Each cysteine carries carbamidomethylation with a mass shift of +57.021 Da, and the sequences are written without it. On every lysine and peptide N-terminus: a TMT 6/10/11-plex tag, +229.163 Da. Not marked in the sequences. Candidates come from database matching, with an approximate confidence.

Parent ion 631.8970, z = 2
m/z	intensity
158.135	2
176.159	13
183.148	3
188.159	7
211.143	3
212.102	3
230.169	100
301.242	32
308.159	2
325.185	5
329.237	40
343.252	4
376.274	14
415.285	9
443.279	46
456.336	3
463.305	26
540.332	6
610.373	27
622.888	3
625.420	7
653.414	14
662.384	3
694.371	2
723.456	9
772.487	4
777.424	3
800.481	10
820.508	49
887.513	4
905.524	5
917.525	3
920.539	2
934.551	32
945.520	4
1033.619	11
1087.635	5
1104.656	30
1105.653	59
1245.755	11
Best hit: VNPLFSK (confidence 0.99)
PTMs: only the fixed ones | Matched intensity: 73% | Bond coverage: 6 of 6 | Protein: Calponin-homology (CH) domain-containing protein (NEMVEDRAFT_v1g239614, A7RNL3) | Location: 1684-1690 | Neutral mass: 1261.779 Da | Residues the ladder does not order: none
Assignments: 376.274 y1, 463.305 y2, 610.373 y3, 723.456 y4, 820.508 y5, 934.551 y6, 329.237 b1, 443.279 b2, 540.332 b3, 653.414 b4, 800.481 b5, 887.513 b6, 917.525 y6-NH3, 301.242 a1, 415.285 a2, 625.420 a4, 772.487 a5, 622.888 precursor-H2O²⁺, 183.148 internal-PL-CO, 211.143 internal-PL, 212.102 internal-NP, 325.185 internal-NPL, 230.169 cleaved tag

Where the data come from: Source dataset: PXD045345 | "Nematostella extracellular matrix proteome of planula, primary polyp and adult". Organism(s): Nematostella vectensis. Sample details: material: decellularized mesoglea (extracellular matrix). The protease here was trypsin. Instrument for these spectra: Q Exactive.